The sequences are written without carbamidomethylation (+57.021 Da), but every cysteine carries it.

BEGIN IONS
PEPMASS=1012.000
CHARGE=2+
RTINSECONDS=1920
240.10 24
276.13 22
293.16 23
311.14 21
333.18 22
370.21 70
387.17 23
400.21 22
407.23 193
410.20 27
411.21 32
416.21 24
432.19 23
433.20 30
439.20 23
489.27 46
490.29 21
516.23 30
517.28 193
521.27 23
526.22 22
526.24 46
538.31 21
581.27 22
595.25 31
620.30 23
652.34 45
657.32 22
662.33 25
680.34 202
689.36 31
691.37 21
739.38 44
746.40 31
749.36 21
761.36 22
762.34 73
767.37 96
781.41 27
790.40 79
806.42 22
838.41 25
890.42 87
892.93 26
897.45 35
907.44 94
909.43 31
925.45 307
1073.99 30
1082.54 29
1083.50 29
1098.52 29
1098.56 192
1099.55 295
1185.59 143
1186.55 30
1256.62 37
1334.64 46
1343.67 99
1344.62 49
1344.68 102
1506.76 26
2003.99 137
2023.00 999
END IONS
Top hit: LQQFYSASPPNTPANPYK
ID confidence: almost certain
Mods: none; Monoisotopic mass: 2021.9847 Da; Share of listed intensity explained: 65%; Cleavages seen: 9 of 17; Protein: Uncharacterized protein (CCNA_00594, A0A0H3C660); Residues: 79-96; Species: Caulobacter vibrioides; Observed mass: 2021.985 Da
Peaks accounted for: 407.23 is y3, 521.27 is y4, 689.36 is y6, 1098.56 is y10, 1185.59 is y11, 1256.62 is y12, 1343.67 is y13, 370.21 is b3, 517.28 is b4, 680.34 is b5, 767.37 is b6, 838.41 is b7, 925.45 is b8, 1334.64 is b12, 620.30 is y12-NH3²⁺, 662.33 is b5-H2O, 749.36 is b6-H2O, 907.44 is b8-H2O, 652.34 is a5, 739.38 is a6, 2023.00 is parent, 311.14 is FY internal, 1344.68 is y13 isotope

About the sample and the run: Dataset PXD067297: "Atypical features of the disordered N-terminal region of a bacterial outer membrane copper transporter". Biological source: Caulobacter vibrioides NA1000. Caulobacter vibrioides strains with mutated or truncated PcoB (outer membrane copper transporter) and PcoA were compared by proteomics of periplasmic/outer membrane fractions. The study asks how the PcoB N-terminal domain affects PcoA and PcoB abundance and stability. Sample conditions: strain: NA1000; medium: PYE. The sample was digested using trypsin. Instrument used: timsTOF Pro.